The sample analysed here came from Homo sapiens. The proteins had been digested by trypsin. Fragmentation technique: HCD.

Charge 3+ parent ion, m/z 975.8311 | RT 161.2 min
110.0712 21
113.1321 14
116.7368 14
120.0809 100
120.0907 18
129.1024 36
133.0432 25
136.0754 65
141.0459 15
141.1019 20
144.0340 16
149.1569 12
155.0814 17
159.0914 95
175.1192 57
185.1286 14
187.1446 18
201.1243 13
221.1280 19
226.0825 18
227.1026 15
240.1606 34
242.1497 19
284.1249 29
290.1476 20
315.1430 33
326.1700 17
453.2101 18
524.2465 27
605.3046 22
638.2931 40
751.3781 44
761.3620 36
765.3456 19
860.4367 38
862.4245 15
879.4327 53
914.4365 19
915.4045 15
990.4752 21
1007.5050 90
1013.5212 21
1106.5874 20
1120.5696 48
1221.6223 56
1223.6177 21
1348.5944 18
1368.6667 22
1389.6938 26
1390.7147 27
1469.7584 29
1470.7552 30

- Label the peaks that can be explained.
  y1+ +R 175.1192; y2+ +N[Deamidated] 290.1476; y3+ +Y 453.2101; y4+ +A 524.2465; y5+ +N 638.2931; y6+ +L 751.3781; y7+ +Q 879.4327; y8+ +Q 1007.5050; y9+ +L 1120.5696; y10+ +T 1221.6223; y11+ +F 1368.6667; y12+ +T 1469.7584; b2+ +AL 185.1286; b8+ 914.4365; b9+ +V 1013.5212; y8-NH3+ 990.4752; internal VT 201.1243; internal LQ 242.1497; internal WQ 315.1430; Imm-F 120.0809; Imm-Y 136.0754; Imm-W 159.0914; y12+ isotope 1470.7552

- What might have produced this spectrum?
  ALWQADTQVTSGVVTFTLQQLNAYN[Deamidated]R
Confidence: 0.99

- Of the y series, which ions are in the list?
  y1, y2, y3, y4, y5, y6, y7, y8, y9, y10, y11 and y12.

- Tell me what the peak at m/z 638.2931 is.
  The peak at m/z 638.2931 is assigned to y5+, which represents the last 5 residues (NAYNR), charge 1+.

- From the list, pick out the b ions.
  b2, b8 and b9.

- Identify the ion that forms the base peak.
  You are looking at Imm-F at m/z 120.0809, which corresponds to the immonium ion of phenylalanine.